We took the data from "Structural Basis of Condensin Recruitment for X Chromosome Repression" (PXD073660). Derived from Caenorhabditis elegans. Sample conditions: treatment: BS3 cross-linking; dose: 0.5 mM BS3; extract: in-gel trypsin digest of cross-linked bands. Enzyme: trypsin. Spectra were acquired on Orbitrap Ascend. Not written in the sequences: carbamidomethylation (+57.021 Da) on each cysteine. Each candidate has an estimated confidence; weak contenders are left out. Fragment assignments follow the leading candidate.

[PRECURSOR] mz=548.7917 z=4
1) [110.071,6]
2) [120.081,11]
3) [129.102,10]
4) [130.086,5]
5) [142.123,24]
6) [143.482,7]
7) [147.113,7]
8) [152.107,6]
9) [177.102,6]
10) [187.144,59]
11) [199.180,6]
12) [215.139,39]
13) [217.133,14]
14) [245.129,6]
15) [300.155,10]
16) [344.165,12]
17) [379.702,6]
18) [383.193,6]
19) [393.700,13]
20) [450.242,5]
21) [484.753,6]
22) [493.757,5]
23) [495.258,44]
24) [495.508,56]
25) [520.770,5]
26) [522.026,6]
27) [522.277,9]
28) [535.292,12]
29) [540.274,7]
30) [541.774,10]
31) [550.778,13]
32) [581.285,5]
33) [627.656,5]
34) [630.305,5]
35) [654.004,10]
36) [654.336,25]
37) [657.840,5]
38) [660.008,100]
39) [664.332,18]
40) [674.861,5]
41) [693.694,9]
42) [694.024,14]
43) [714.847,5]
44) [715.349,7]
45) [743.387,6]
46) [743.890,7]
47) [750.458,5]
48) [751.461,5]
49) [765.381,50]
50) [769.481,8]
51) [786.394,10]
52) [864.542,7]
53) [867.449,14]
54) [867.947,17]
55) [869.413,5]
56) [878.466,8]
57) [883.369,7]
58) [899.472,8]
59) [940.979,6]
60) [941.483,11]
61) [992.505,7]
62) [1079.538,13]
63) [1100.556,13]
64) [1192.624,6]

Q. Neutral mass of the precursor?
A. That works out to 2191.138 Da: (m/z − 1.00728) × 4.

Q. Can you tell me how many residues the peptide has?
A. It contains 19 residues.

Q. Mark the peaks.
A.
mz,ion
110.071,H immonium
120.081,F immonium
129.102,y1-H2O
130.086,y1-NH3
147.113,y1
187.144,a2
215.139,b2
217.133,PF-CO internal
245.129,PF internal
383.193,y6^2+
450.242,y12^3+
495.258,y17^4+
495.508,y17^4+ isotope
535.292,y4
540.274,y9^2+
627.656,y16^3+
630.305,PFTFH internal
657.840,b12^2+
660.008,y17^3+
664.332,y5
674.861,y12^2+
693.694,y18^3+
694.024,y18^3+ isotope
743.387,y13^2+
743.890,y13^2+ isotope
765.381,y6
867.449,y15^2+
867.947,y15^2+ isotope
878.466,y7
940.979,y16^2+
941.483,y16^2+ isotope
992.505,y8
1079.538,y9
1192.624,y10

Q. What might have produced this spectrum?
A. ITPFTFHGVISNITEMKEK (prob. 0.99)